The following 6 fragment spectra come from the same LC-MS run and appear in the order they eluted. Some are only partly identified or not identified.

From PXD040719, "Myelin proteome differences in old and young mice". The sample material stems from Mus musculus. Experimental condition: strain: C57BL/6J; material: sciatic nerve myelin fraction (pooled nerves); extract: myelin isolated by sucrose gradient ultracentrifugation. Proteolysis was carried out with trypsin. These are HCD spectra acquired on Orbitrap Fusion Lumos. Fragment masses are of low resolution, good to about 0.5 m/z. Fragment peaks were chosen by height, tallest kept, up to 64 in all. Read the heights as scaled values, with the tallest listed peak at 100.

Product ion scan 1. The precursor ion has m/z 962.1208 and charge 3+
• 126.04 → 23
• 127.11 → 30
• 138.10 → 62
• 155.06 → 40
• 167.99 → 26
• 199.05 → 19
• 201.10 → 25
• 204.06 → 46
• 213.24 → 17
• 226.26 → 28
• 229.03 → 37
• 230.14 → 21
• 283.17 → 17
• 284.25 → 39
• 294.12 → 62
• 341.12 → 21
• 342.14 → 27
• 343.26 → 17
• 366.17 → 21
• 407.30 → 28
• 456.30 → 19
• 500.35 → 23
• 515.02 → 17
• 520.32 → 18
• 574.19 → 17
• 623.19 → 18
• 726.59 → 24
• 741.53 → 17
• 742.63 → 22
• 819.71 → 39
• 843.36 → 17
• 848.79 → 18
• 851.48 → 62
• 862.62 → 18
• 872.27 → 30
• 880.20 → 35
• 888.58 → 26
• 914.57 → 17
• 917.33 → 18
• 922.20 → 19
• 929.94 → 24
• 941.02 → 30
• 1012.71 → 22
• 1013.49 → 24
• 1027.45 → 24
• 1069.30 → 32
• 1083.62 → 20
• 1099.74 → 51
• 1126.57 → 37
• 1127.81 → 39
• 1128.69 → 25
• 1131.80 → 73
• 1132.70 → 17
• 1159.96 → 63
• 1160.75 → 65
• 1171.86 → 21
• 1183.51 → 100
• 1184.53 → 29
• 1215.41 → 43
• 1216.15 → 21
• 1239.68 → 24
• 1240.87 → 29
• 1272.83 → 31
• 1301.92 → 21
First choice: GPEGPQGPP(+15.99)GHVGPP(+15.99)GPDECEILDIIM(+15.99)K
Posterior probability: 30%
Next best: anything else (70%)
Identified fragments: 127.11 (a2), 155.06 (b2), 204.06 (y3^2+), 284.25 (b3), 294.12 (y2), 341.12 (b4), 407.30 (y3), 520.32 (y4), 623.19 (b7), 848.79 (y24^3+), 851.48 (y15^2+), 880.20 (y16^2+), 929.94 (y17^2+), 1012.71 (b21^2+), 1027.45 (b11), 1069.30 (b22^2+), 1126.57 (b12), 1131.80 (y21^2+), 1159.96 (y22^2+), 1183.51 (b13), 1184.53 (b13 isotope), 1239.68 (b25^2+), 1272.83 (y24^2+)

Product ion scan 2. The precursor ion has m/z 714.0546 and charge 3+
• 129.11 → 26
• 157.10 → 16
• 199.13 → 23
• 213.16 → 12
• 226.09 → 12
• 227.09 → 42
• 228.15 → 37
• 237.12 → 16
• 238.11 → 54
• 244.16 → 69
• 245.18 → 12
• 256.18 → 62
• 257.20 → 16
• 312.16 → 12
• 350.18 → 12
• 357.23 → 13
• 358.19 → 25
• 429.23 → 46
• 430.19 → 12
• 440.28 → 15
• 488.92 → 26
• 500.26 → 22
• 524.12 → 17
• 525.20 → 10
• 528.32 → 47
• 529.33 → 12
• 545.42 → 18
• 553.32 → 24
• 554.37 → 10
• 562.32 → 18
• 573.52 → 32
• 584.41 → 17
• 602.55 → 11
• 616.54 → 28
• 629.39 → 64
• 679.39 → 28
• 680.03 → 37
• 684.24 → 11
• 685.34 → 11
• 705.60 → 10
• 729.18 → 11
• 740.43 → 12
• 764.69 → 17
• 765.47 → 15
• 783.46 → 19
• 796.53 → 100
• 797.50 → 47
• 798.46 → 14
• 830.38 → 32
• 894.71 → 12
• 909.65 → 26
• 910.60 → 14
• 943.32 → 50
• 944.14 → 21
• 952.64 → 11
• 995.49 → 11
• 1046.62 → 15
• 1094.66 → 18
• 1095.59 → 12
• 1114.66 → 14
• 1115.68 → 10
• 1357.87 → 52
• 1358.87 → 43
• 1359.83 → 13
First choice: unassigned

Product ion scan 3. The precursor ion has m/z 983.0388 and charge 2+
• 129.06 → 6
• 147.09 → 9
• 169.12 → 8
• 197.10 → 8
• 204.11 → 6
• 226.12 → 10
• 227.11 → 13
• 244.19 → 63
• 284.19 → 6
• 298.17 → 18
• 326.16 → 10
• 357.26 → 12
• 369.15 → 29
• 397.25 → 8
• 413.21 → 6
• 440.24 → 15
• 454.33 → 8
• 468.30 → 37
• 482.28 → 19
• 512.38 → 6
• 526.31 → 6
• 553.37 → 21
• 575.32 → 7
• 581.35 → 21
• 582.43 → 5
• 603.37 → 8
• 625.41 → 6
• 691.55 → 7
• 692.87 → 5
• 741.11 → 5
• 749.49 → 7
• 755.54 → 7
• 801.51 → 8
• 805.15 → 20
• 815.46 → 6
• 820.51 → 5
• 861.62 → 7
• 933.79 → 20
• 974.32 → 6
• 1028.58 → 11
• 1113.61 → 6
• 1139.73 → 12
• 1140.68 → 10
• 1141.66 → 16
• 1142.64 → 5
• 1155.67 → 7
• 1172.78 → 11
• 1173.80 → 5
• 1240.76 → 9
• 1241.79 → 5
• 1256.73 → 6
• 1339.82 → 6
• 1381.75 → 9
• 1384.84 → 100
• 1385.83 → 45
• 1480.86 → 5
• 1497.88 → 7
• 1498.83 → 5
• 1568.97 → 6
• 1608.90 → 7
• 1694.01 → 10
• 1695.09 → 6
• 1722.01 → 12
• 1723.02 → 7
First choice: VPEAAIPDVQLPEVQLPK with a sodium ion in place of a proton (+21.982 Da) (unlocalised)
Posterior probability: 90%
Identified fragments: 129.06 (y1-H2O), 147.09 (y1), 169.12 (a2), 197.10 (b2), 226.12 (y2-H2O), 227.11 (y2-NH3), 244.19 (y2), 298.17 (a3), 326.16 (b3), 357.26 (y3), 369.15 (a4), 397.25 (b4), 440.24 (a5), 468.30 (b5), 526.31 (y9^2+), 553.37 (a6), 581.35 (b6), 582.43 (b6 isotope), 692.87 (y12^2+), 749.49 (y13^2+), 815.46 (b8), 820.51 (y15^2+), 933.79 (y17^2+), 1155.67 (b11), 1381.75 (b13), 1384.84 (y12), 1385.83 (y12 isotope), 1497.88 (y13), 1498.83 (y13 isotope), 1568.97 (y14), 1608.90 (b15), 1694.01 (a16), 1722.01 (b16), 1723.02 (b16 isotope)

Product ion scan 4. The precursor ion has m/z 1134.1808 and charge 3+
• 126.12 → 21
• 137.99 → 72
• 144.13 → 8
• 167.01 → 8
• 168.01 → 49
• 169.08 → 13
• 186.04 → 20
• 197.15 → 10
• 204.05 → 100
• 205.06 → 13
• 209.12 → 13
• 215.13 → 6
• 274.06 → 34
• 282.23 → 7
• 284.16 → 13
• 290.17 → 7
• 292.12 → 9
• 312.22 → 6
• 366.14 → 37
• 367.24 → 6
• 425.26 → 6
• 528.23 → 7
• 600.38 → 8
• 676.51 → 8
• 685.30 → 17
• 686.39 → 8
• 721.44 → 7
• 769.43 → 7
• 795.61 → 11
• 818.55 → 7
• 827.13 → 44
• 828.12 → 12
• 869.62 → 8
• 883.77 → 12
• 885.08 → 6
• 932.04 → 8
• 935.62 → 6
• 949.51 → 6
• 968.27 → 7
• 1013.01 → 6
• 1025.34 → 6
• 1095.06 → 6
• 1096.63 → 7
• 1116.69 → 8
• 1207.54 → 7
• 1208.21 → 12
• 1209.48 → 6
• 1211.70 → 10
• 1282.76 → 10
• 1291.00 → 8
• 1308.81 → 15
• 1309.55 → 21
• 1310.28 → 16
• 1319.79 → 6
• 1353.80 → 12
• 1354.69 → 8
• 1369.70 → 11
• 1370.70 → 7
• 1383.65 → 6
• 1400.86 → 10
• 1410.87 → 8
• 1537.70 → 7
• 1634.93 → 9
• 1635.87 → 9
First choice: AHCLSEVEHDTM(+15.99)PADLPAIAADFVEDQEVCK as its M+1 isotope
Posterior probability: 98%
Identified fragments: 209.12 (b2), 284.16 (a3), 312.22 (b3), 425.26 (b4), 685.30 (b12^2+), 721.44 (y6), 827.13 (b15^2+), 869.62 (b8), 883.77 (b16^2+), 949.51 (y8), 1095.06 (b21^2+), 1096.63 (y9), 1211.70 (y10), 1282.76 (y11), 1353.80 (y12), 1354.69 (y12 isotope), 1369.70 (b12), 1370.70 (b12 isotope), 1634.93 (y15), 1635.87 (y15 isotope)

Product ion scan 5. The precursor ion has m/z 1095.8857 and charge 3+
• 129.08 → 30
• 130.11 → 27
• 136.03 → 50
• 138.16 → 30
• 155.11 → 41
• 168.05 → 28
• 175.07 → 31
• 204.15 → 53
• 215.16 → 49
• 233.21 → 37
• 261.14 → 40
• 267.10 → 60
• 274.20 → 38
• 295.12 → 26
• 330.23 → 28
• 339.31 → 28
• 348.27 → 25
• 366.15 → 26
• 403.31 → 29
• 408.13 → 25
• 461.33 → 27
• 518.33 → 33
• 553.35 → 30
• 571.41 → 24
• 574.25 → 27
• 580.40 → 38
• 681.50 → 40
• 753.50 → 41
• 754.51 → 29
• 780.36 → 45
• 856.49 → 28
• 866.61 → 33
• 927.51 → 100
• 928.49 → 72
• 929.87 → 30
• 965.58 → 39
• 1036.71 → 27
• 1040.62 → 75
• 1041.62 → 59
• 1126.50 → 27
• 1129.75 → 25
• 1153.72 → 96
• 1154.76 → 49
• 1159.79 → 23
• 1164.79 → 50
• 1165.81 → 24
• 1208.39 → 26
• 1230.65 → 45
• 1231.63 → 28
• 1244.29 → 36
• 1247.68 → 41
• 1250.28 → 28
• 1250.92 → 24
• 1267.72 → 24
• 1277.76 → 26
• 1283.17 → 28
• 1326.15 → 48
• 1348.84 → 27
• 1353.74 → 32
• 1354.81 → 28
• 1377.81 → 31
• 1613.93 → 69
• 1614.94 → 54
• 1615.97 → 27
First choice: MYPLKPTWWFCAFPYSLLIFVYDEVR as its M+1 isotope
Posterior probability: 99%
Identified fragments: 136.03 (imm. Y), 175.07 (y1), 267.10 (a2), 274.20 (y2), 295.12 (b2), 366.15 (b6^2+), 403.31 (y3), 518.33 (y4), 681.50 (y5), 780.36 (y6), 927.51 (y7), 928.49 (y7 isotope), 965.58 (y23^3+), 1040.62 (y8), 1153.72 (y9), 1154.76 (y9 isotope), 1244.29 (b20-H2O^2+), 1353.74 (y11), 1354.81 (y11 isotope), 1613.93 (y13), 1614.94 (y13 isotope)

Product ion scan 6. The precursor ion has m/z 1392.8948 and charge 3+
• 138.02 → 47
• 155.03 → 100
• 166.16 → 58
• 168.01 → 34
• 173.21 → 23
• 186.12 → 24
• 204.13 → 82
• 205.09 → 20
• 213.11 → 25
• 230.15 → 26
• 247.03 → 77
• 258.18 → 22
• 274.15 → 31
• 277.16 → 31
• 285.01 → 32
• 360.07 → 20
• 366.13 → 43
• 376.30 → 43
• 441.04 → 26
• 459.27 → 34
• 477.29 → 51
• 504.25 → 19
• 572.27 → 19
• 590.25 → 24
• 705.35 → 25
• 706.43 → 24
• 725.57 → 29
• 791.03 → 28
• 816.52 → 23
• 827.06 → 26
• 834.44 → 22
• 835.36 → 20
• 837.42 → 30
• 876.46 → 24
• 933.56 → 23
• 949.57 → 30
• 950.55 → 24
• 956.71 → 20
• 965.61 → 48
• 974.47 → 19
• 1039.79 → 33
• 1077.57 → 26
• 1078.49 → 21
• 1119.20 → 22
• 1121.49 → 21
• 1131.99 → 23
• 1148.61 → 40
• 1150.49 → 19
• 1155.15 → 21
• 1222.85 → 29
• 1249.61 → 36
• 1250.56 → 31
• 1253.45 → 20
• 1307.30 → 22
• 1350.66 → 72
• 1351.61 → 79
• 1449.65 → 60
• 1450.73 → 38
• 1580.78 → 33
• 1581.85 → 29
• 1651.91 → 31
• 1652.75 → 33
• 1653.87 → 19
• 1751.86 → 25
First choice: VM(+15.99)ETLDEDGDGECDFQEFMAFVAMVTTACHEFFEHE as its M+1 isotope
Posterior probability: 99%
Identified fragments: 376.30 (b3), 459.27 (b4-H2O), 477.29 (b4), 705.35 (b6), 725.57 (y12^2+), 791.03 (y13^2+), 816.52 (b7-H2O), 834.44 (b7), 837.42 (y6), 949.57 (b8 or y16^2+), 965.61 (b17^2+), 974.47 (y7), 1077.57 (y8), 1078.49 (y8 isotope), 1121.49 (b10), 1148.61 (y9), 1150.49 (a11), 1249.61 (y10), 1250.56 (y10 isotope), 1350.66 (y11), 1449.65 (y12), 1450.73 (y12 isotope), 1580.78 (y13), 1581.85 (y13 isotope), 1651.91 (y14), 1652.75 (y14 isotope)